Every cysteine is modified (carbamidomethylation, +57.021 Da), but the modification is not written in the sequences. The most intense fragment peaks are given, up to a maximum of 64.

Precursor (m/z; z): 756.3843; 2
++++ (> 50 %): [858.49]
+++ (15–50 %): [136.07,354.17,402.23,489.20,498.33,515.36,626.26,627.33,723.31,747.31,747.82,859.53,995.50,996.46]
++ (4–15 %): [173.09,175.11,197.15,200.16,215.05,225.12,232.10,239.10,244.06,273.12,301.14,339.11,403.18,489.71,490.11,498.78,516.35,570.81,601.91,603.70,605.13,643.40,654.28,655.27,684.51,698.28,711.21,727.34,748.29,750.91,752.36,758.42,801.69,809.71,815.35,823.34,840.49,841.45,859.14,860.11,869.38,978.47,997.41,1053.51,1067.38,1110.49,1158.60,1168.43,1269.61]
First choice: [Gln->pyro-Glu]-QIEYHTNQIGIGR (99%)
Molecular formula: C66H102N20O21
Calculated monoisotopic mass: 1510.7528 Da
Error: +0.8 ppm
Share of listed intensity explained: 54%
Bonds covered: 9 of 12
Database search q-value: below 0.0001
Observed mass: 1510.754 Da
Identified fragments: immonium Y (136.07), y1 (175.11), a2 (197.15), y2-NH3 (215.05), b2 (225.12), y2 (232.10), b3 (354.17), y4 (402.23), y4 13C (403.18), a4 (489.20), y5-NH3 or y9++ (498.33), y5 (515.36), a5 (626.26), y6 (643.40), b5 (654.28), a6 (727.34), precursor-H2O++ (747.31), y8-H2O (840.49), y8 (858.49), b7 (869.38), y9-NH3 (978.47), y9 (995.50), y9 13C (996.46), b9 (1110.49), y10 (1158.60), y11-H2O (1269.61)

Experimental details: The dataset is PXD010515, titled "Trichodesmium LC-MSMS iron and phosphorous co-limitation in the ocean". The sample material stems from Trichodesmium erythraeum IMS101. Recorded for this sample: strain: IMS101. Proteolysis: trypsin. What were the spectra measured on? Orbitrap Fusion. Fragment tolerance: 0.5 m/z.